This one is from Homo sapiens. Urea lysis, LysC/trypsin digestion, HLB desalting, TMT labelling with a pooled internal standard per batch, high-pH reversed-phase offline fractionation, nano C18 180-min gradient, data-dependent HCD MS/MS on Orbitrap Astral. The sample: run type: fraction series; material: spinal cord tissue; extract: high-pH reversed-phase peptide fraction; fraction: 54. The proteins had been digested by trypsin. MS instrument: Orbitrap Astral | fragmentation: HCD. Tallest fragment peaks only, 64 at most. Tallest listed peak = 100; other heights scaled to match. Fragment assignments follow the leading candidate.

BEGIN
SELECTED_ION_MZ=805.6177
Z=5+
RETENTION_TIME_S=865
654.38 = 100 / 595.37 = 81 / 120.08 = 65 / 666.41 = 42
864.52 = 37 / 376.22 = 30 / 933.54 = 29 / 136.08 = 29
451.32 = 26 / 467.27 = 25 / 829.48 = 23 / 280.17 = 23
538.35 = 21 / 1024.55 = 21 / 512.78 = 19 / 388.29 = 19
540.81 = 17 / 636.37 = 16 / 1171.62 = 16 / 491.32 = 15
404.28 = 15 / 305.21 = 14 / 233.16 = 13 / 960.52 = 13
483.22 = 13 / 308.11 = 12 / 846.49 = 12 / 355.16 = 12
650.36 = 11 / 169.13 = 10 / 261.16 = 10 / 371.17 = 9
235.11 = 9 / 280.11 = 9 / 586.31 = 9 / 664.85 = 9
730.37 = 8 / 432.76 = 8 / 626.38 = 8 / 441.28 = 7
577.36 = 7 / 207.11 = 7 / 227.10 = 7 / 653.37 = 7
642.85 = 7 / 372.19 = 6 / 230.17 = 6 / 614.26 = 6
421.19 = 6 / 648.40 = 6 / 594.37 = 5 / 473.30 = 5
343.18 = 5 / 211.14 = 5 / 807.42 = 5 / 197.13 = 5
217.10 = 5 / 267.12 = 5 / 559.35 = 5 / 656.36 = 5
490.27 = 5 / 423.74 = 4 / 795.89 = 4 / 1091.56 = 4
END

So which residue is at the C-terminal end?
It is lysine (K).

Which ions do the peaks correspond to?
654.38 (b3); 595.37 (y3); 120.08 (immonium F); 666.41 (y4); 864.52 (b5); 136.08 (immonium Y); 451.32 (y1); 829.48 (y5); 538.35 (y2); 1024.55 (b6); 636.37 (b3-H2O); 1171.62 (b7); 491.32 (b2); 404.28 (b1); 305.21 (cleaved tag); 233.16 (FI-CO internal); 960.52 (y6); 483.22 (PEQQ internal); 308.11 (C(+57.02)F internal); 846.49 (PVGC(+57.02)K(+304.21) internal); 355.16 (PEQ internal); 650.36 (GC(+57.02)K(+304.21) internal); 169.13 (PV-CO internal); 261.16 (FI internal); 371.17 (PLC(+57.02) internal); 235.11 (FS internal); 280.11 (C(+57.02)F-CO internal); 626.38 (a3); 577.36 (y3-H2O); 207.11 (FS-CO internal); 227.10 (PE internal); 614.26 (PEQQM internal); 421.19 (LC(+57.02)F internal); 648.40 (y4-H2O); 473.30 (b2-H2O); 211.14 (PL internal); 197.13 (PV internal); 217.10 (FS-H2O internal); 1091.56 (y7)

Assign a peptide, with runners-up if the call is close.
(+304.21)-VSYPLC(+57.02)FIFSSPVGC(+57.02)K(+304.21)PEQQMMYAGSK(+304.21) [near certain]

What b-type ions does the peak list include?
b1, b2, b3, b5, b6 and b7.

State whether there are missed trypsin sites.
The peptide contains none.

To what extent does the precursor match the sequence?
Error -1.7 ppm vs. calculated m/z 805.6190.

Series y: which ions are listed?
y1, y2, y3, y4, y5, y6 and y7.